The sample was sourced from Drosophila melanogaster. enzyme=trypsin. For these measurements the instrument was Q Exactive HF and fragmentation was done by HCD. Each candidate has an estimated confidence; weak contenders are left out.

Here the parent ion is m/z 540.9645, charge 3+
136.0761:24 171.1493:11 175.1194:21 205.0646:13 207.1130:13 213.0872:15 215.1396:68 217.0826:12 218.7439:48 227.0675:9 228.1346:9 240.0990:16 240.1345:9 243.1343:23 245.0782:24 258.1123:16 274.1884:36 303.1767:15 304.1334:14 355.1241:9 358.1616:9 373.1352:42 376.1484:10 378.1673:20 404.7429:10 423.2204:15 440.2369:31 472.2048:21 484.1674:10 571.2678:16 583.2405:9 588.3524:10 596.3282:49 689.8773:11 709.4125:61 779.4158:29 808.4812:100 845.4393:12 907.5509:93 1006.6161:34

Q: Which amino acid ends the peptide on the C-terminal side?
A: It is arginine (R).

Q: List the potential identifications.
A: LEDEQVVVLK[Formyl]HQR (0.90)

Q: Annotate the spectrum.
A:
175.12  y1
303.18  y2
440.24  y3
596.33  y4
709.41  y5
808.48  y6
404.74  y6^2
907.55  y7
1006.62  y8
689.88  y11^2
243.13  b2
358.16  b3
215.14  a2
217.08  int(ED-CO)
227.07  int(ED-H2O)
228.13  int(QV)
245.08  int(ED)
355.12  int(DEQ-H2O)
373.14  int(DEQ)
472.20  int(DEQV)

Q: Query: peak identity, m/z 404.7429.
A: m/z 404.7429 represents y6^2, namely the last 6 residues (VLKHQR), charge 2+.

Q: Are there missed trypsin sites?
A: Missed cleavages: none.

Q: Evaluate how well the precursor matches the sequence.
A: The calculated m/z comes out at 540.9616, for an error of +5.3 ppm.